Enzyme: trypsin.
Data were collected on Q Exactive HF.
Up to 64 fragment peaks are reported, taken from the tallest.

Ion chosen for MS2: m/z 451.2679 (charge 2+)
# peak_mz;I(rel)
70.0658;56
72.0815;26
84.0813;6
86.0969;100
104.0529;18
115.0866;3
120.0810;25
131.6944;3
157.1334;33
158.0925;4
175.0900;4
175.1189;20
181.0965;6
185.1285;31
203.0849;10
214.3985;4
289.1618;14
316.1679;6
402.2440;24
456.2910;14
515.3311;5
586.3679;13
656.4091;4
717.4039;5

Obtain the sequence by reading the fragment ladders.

A neutral mass of 900.521 Da follows from the precursor at m/z 451.2679 with charge 2+.

y ions, from the C-terminus, starting at water plus a proton (19.018):
y1 175.1189: +156.1011 = R
y? 289.1618: +114.0429 = maybe N, or G + G
y? 402.2440: +113.0822 = L/I
y? 515.3311: +113.0871 = L/I
y? 586.3679: +71.0368 = A
y? 717.4039: +131.0360 = M
Between the last y ion and the whole peptide (MH+): 184.12 = a gap (could be A + L/I, in either order)

The b series goes from the N-terminus, and its starting value is a proton (1.007):
b2 185.1285: +184.1212 = a gap (could be A + L/I, in either order)
b3 316.1679: +131.0394 = M

That gives <gap 184.1212>MALL<gap 114.0429>R; these steps do not settle the rest. I and L are not distinguished.

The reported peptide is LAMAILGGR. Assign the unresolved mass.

184.1212: LA, 184.121 by calculation
114.0429: GG, 114.043 by calculation
The whole peptide comes to 900.522 Da, against 900.521 measured.

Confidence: very strong
Fragment ions: 86.0969 = immonium L/I, 157.1334 = a2, 185.1285 = b2, 402.2440 = y4, 175.1189 = y1, 104.0529 = immonium M, 289.1618 = y3, 586.3679 = y6, 203.0849 = int(AM), 316.1679 = b3, 515.3311 = y5, 717.4039 = y7, 158.0925 = y1-NH3, 175.0900 = int(AM-CO)